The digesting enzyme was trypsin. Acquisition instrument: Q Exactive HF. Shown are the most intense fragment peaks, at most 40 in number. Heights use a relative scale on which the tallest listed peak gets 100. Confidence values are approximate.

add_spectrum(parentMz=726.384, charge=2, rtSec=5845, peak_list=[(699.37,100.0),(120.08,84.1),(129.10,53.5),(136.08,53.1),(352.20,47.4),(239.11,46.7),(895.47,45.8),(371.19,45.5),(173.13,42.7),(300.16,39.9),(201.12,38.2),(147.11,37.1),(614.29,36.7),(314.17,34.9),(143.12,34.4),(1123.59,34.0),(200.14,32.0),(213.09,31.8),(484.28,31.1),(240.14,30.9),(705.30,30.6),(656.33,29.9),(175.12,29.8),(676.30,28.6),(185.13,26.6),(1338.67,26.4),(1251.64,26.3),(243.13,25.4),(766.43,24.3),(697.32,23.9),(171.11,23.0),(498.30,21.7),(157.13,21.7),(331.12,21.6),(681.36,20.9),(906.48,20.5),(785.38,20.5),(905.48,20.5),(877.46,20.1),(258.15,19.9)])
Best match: LSGADIETYLLEK
Assignment confidence: 99%
Mods: none
Chemical formula: C65H106N14O23
Monoisotopic mass: 1450.7555 Da
Intensity explained: 34%
Bond coverage: 7 of 12
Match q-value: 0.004
Observed mass: 1450.753 Da
Order not shown by the fragments: D5-I6, T8-E12
Annotation: y1-H2O at 129.10, imm. Y at 136.08, y1 at 147.11, a2 at 173.13, b2 at 201.12, b3-H2O at 240.14, b3 at 258.15, SGAD internal at 331.12, y6 at 766.43, y7-H2O at 877.46, y7 at 895.47, y9 at 1123.59, y11 at 1251.64, y12 at 1338.67